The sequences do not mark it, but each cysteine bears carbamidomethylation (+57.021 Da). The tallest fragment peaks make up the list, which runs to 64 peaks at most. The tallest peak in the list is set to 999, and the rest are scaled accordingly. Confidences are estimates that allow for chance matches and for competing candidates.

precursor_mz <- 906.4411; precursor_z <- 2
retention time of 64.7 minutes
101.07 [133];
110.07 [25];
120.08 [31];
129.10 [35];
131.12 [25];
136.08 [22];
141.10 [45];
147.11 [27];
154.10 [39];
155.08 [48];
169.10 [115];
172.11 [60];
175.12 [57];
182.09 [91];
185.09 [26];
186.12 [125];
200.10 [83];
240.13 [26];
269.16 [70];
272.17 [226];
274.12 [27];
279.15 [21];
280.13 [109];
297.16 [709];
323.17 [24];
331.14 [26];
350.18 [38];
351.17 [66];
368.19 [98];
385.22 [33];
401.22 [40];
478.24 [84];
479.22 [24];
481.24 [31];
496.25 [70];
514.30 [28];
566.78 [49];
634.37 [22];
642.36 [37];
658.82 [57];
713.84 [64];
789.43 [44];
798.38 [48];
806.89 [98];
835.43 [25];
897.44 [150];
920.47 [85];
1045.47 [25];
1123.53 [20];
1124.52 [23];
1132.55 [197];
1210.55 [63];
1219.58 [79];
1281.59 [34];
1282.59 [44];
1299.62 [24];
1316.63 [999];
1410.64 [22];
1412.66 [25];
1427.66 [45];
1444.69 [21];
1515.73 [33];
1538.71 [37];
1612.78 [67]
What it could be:
  QAPAQPSPDMFQLEPR (confident, 99%)
Modifications: none
Elemental formula: C79H122N22O25S
Calculated monoisotopic mass: 1810.8672 Da
Intensity explained: 84%
Protein: Cadherin-16 (CDH16, O75309)
Location: 170-185
Residues whose order the peaks leave open: Q1-A2, P8-D9
Assignments: 101.07 is a1, 120.08 is imm(F), 141.10 is int(AP-CO), 169.10 is int(AP), 172.11 is a2, 175.12 is y1, 182.09 is b2-H2O, 185.09 is int(PS), 200.10 is b2, 240.13 is int(APA), 269.16 is a3, 272.17 is y2, 279.15 is b3-H2O, 280.13 is b3-NH3, 297.16 is b3, 350.18 is b4-H2O, 351.17 is b4-NH3, 368.19 is b4, 401.22 is y3, 478.24 is b5-H2O, 479.22 is b5-NH3, 481.24 is int(PAQPS), 496.25 is b5, 514.30 is y4, 566.78 is y9^2, 642.36 is y5, 658.82 is y11^2, 713.84 is y12-H2O^2, 789.43 is y6, 798.38 is y14-NH3^2, 806.89 is y14^2, 897.44 is precursor-H2O^2, 920.47 is y7, 1132.55 is y9, 1219.58 is y10, 1316.63 is y11, 1427.66 is y12-NH3, 1444.69 is y12, 1515.73 is y13, 1612.78 is y14

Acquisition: Sampled organism(s): Homo sapiens. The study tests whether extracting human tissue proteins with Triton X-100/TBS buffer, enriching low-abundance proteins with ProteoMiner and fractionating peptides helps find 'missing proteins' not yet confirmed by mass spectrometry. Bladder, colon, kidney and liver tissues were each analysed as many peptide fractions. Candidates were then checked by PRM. Sample conditions: material: kidney tissue; method: LC-MS/MS, Q Exactive HF. Fragment ions were generated by HCD.